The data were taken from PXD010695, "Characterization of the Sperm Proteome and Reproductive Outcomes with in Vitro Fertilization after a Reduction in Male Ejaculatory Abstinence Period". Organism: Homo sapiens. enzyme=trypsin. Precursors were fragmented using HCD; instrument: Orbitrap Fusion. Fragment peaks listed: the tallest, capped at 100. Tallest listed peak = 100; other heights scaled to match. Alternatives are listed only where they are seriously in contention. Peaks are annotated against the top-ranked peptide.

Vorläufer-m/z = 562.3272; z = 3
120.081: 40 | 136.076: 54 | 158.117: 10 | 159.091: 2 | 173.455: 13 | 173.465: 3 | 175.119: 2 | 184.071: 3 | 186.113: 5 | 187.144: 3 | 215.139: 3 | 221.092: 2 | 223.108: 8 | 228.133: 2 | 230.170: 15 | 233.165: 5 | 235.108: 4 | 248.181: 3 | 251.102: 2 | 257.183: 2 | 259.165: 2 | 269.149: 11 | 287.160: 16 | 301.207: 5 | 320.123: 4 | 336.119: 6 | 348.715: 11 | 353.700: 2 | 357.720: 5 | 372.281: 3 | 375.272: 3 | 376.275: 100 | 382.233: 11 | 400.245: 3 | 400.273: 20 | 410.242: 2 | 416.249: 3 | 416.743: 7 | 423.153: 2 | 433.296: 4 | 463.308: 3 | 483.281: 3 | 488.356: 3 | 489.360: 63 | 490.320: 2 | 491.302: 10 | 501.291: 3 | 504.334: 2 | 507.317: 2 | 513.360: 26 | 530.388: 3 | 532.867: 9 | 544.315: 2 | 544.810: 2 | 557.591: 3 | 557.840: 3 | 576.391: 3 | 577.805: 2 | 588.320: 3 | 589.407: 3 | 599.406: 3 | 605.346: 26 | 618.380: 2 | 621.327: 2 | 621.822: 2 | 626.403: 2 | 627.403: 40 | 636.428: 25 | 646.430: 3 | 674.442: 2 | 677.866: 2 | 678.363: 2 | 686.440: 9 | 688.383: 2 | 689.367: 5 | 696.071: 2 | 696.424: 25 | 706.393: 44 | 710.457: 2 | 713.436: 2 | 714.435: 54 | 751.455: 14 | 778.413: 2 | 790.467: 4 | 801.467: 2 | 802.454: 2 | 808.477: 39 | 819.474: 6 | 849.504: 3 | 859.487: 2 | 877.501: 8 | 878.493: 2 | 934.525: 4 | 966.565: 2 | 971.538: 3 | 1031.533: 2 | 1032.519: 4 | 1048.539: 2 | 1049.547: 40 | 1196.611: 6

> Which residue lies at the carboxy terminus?
K = lysine.

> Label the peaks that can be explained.
* 376.28 = y1 +K(+229.16)
* 489.36 = y2 +I
* 636.43 = y3 +F
* 751.46 = y4 +D
* 808.48 = y5 +G
* 971.54 = y6 +Y
* 301.21 = b1 +(+229.16)-A
* 400.27 = b2 +V
* 513.36 = b3 +L
* 627.40 = b4 +N
* 714.44 = b5 +S
* 877.50 = b6 +Y
* 934.53 = b7 +G
* 1049.55 = b8 +D
* 1196.61 = b9 +F
* 790.47 = y5-H2O
* 577.81 = y8-H2O 2+
* 696.42 = b5-H2O
* 859.49 = b6-H2O
* 1031.53 = b8-H2O
* 1032.52 = b8-NH3
* 372.28 = a2
* 599.41 = a4
* 686.44 = a5
* 849.50 = a6
* 221.09 = int. YG
* 223.11 = int. SY-CO
* 228.13 = int. LN
* 251.10 = int. SY
* 320.12 = int. GDF
* 336.12 = int. YGD
* 423.15 = int. SYGD
* 120.08 = imm F
* 136.08 = imm Y
* 230.17 = intact tag

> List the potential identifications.
(+229.16)-AVLNSYGDFIK(+229.16)
Match confidence: high, 99%

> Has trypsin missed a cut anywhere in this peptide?
Missed sites: 0.